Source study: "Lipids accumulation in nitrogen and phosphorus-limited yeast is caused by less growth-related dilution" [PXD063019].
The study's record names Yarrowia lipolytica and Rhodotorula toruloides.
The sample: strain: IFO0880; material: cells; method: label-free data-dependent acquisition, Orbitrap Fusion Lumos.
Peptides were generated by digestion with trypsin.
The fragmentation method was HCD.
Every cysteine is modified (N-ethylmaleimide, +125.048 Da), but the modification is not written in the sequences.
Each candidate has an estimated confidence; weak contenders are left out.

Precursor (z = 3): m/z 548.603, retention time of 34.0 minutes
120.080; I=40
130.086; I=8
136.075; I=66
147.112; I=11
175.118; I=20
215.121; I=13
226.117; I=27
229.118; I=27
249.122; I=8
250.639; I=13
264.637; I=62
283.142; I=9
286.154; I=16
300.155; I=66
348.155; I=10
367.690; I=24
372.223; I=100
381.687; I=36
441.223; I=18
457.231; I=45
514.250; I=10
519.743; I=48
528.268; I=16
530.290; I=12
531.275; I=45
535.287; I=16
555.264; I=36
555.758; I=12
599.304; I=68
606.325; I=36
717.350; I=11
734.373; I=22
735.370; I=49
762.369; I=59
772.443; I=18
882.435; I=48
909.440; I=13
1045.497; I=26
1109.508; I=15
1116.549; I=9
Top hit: RYHAAYFEAYPQK, probability 0.99
Bond coverage: 9 of 12
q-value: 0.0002
Neutral mass: 1642.787 Da
Assigned peaks: y1 147.112, y3 372.223, y4 535.287, y5 606.325, y6 735.370, y7 882.435, y8 1045.497, y9 1116.549, b3 457.231, b3 2+ 229.118, b4 528.268, b4 2+ 264.637, b5 599.304, b5 2+ 300.155, b6 762.369, b6 2+ 381.687, b7 909.440, b8 2+ 519.743, b9 1109.508, b9 2+ 555.264, y1-NH3 130.086, y6-H2O 717.350, y8-H2O 2+ 514.250, a6 734.373, internal PQ 226.117, internal FEA 348.155, imm(F) 120.080, imm(Y) 136.075